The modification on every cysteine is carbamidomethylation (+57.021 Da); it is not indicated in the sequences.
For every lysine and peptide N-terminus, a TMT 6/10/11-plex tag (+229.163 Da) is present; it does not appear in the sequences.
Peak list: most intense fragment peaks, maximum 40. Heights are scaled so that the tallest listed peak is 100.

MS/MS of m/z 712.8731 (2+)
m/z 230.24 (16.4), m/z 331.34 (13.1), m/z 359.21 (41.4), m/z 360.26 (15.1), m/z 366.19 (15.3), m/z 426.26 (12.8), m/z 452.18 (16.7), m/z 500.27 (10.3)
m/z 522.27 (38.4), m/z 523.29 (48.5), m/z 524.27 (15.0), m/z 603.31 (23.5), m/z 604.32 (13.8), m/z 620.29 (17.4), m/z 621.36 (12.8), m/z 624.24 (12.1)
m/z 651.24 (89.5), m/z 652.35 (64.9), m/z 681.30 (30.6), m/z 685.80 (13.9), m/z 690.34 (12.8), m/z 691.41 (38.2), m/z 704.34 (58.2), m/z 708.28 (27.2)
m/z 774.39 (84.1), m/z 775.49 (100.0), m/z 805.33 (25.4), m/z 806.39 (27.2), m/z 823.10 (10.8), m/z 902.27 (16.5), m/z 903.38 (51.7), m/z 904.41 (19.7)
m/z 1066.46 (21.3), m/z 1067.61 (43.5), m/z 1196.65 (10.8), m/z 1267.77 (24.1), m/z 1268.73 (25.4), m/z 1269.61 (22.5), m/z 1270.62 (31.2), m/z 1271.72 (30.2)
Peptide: EYEGPPPPPGR
Estimated confidence: 0.99
Modified residues: only the fixed ones
Molecular formula: C62[13C]4H98N15[15N]O19
Theoretical neutral mass: 1423.7299 Da
Matched intensity: 47%
Bond coverage: 7 of 10
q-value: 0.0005
Organism: Paratrimastix pyriformis
Residues the ladder does not order: P8-R11
Fragment matches:
m/z 359.21: b1+
m/z 426.26: y4+
m/z 452.18: y9++
m/z 522.27: b2+
m/z 523.29: y5+
m/z 524.27: y5+ iso1
m/z 603.31: y6-NH3+
m/z 620.29: y6+
m/z 651.24: b3+
m/z 690.34: b4-H2O+
m/z 708.28: b4+
m/z 774.39: y8+
m/z 805.33: b5+
m/z 902.27: b6+
m/z 903.38: y9+
m/z 904.41: y9+ iso1
m/z 1066.46: y10+

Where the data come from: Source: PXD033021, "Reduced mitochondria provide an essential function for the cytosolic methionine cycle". Species: Paratrimastix pyriformis. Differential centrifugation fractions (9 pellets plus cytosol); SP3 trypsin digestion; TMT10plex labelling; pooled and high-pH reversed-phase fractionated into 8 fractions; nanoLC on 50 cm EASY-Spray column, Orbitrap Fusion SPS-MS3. The sample: material: cells; tmt channels: differential centrifugation subcellular fractions (LOPIT). The digestion used trypsin. Measured on Orbitrap Fusion (CID). The fragment scans are low resolution (about ±0.5 m/z).